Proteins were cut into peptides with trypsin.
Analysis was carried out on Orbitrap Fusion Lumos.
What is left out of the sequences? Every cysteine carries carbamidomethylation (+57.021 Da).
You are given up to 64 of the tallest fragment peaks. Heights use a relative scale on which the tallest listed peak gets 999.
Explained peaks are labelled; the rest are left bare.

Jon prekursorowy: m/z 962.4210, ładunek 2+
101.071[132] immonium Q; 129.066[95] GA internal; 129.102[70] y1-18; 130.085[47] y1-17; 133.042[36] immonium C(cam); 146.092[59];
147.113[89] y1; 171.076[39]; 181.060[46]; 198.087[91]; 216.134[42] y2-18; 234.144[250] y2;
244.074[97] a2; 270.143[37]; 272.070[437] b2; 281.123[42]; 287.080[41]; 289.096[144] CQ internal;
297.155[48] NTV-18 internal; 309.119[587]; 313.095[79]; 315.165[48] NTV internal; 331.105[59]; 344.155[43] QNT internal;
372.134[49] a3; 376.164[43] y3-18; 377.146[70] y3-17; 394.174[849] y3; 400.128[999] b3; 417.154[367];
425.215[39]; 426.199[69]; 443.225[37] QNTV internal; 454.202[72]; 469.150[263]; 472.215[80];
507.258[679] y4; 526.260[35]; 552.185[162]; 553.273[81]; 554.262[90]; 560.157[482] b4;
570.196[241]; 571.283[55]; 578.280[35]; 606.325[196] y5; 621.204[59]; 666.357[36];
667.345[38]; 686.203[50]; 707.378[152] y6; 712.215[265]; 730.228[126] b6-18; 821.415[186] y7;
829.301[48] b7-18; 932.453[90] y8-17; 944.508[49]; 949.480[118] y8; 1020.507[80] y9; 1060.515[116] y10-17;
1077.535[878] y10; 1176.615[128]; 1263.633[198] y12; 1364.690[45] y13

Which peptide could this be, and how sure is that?
[-17.0265]-QCQCTSVGAQNTVICSK
Match confidence: almost certain

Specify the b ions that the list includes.
b2, b3 and b4.

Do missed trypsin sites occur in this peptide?
No site was missed.